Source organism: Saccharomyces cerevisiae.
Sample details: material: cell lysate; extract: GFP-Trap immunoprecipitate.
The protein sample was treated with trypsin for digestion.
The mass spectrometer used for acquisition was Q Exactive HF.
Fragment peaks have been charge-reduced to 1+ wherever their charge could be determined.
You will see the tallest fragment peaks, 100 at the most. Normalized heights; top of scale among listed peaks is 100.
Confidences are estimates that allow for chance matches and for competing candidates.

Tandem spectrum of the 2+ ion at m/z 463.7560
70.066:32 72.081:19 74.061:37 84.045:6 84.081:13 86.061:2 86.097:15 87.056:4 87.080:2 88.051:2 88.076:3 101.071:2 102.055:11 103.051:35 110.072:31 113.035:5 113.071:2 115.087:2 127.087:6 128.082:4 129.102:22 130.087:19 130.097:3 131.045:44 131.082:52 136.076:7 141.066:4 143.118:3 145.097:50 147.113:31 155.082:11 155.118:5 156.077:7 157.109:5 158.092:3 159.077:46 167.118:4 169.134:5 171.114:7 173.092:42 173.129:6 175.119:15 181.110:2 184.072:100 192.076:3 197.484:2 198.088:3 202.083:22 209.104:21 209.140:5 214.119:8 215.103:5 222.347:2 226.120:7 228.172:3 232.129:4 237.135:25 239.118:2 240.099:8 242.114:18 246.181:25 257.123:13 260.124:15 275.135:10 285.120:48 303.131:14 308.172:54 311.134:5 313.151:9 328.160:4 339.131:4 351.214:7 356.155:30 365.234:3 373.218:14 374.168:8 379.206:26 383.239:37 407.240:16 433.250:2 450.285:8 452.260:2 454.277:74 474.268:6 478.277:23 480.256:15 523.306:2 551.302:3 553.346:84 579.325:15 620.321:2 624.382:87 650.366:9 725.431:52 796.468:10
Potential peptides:
  [Carbamyl]-SATAVAHVK	0.90
Modifications: carbamylation on the N-terminus
Protein: Small ribosomal subunit protein uS9A (RPS16A, P0CX51)
Location: 15-23
Annotation: 72.081 V immonium | 74.061 T immonium | 84.081 K-17 immonium | 103.051 a1 | 110.072 H immonium | 129.102 y1-18 | 130.087 y1-17 | 131.045 b1 | 143.118 internal AV-28 | 145.097 internal AT-28 | 147.113 y1 | 155.082 internal AT-18 | 171.114 internal AV | 173.092 internal AT | 181.110 internal AH-28 | 184.072 b2-18 | 202.083 b2 | 209.104 internal AH | 209.140 internal HV-28 | 228.172 y2-18 | 237.135 internal HV | 246.181 y2 | 275.135 a3 | 285.120 b3-18 | 303.131 b3 | 308.172 internal VAH | 356.155 b4-18 | 374.168 b4 | 383.239 y3 | 407.240 internal VAHV | 454.277 y4 | 553.346 y5 | 624.382 y6 | 725.431 y7 | 796.468 y8